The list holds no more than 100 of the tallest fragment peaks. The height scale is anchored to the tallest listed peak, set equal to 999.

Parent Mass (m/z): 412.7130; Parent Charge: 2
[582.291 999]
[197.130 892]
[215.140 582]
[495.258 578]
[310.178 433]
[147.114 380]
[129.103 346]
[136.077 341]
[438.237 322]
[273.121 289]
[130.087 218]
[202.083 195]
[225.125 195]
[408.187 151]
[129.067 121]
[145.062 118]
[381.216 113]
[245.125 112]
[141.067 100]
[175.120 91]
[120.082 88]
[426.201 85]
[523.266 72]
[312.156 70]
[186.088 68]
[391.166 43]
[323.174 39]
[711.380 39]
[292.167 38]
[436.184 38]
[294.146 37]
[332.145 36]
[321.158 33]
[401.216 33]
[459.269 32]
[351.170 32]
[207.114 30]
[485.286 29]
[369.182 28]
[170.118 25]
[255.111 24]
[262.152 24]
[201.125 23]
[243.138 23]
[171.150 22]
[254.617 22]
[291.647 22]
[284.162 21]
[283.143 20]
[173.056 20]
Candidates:
* ELSGGAYK [0.99]
Modifications: none | Theoretical neutral mass: 823.4076 Da | Error: +4.7 ppm | Bond coverage: 6 of 7 | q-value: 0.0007 | Measured neutral mass: 823.411 Da
Fragment assignments: [(129.07, "internal GA"), (129.10, "y1-H2O"), (130.09, "y1-NH3"), (136.08, "imm Y"), (145.06, "internal SG"), (147.11, "y1"), (186.09, "internal GGA"), (201.13, "internal LS"), (202.08, "internal SGG"), (215.14, "a2"), (225.13, "b2-H2O"), (243.14, "b2"), (273.12, "internal SGGA"), (291.65, "y6++"), (292.17, "y2-H2O"), (310.18, "y2"), (312.16, "b3-H2O"), (369.18, "b4-H2O"), (381.22, "y3"), (426.20, "b5-H2O"), (438.24, "y4"), (495.26, "y5"), (582.29, "y6")]

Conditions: The sample comes from Arabidopsis thaliana. The sample: strain: Col-0; genotype: wild type; material: seedlings (cotyledons); treatment: lincomycin; time: 6 days after sowing; extract: soluble protein fraction. Digest: trypsin. Tandem mass spectra were obtained on Q Exactive.